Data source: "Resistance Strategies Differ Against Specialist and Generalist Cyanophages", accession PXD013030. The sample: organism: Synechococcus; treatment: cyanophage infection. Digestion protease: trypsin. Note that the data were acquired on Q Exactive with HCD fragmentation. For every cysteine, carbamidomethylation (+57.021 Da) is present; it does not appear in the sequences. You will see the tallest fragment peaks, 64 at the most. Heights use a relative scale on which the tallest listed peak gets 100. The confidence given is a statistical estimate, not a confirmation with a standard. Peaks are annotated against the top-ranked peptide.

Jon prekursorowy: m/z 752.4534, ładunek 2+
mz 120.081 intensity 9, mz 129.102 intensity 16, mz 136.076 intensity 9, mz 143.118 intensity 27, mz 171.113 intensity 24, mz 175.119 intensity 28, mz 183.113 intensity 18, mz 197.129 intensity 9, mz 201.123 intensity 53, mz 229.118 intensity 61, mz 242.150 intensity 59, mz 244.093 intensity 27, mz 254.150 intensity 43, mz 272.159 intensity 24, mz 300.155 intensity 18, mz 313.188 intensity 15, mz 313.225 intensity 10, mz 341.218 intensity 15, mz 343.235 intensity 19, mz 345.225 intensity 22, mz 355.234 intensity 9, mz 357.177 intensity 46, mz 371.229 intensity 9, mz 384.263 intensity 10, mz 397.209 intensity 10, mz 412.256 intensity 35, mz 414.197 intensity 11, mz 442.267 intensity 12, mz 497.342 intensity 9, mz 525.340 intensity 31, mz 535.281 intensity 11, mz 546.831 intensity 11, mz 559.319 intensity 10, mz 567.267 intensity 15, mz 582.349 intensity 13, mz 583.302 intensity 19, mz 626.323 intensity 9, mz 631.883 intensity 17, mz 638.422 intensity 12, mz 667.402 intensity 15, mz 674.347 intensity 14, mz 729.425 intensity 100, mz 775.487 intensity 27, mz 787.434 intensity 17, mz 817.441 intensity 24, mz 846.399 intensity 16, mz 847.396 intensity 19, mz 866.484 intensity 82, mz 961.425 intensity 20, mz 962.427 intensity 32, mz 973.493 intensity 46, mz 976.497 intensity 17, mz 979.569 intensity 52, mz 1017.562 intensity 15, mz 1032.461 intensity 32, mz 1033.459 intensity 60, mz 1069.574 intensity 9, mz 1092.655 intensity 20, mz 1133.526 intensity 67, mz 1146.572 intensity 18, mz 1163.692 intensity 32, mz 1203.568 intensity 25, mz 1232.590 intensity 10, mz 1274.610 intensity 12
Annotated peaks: {"y1 +R": 175.119, "y7": 729.425, "y8 +H": 866.484, "y9 +L": 979.569, "y10 +L": 1092.655, "y10++": 546.831, "y11 +A": 1163.692, "y11++": 582.349, "y12++ +V": 631.883, "y13++ +A": 667.402, "b2 +GI": 171.113, "b3 +A": 242.150, "b4 +V": 341.218, "b5 +A": 412.256, "b6 +L": 525.340, "b7 +L": 638.422, "b8 +H": 775.487, "a2": 143.118, "a4": 313.225, "a5": 384.263, "a6": 497.342, "IAVA internal": 355.234}
Peptide candidates:
1. GIAVALLHPGLVSTR [0.99]
Molecular formula: C68H118N20O18; Precursor error: -0.7 ppm; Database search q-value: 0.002; Neutral mass: 1502.892 Da; Residues the ladder does not order: G1-I2, P9-T14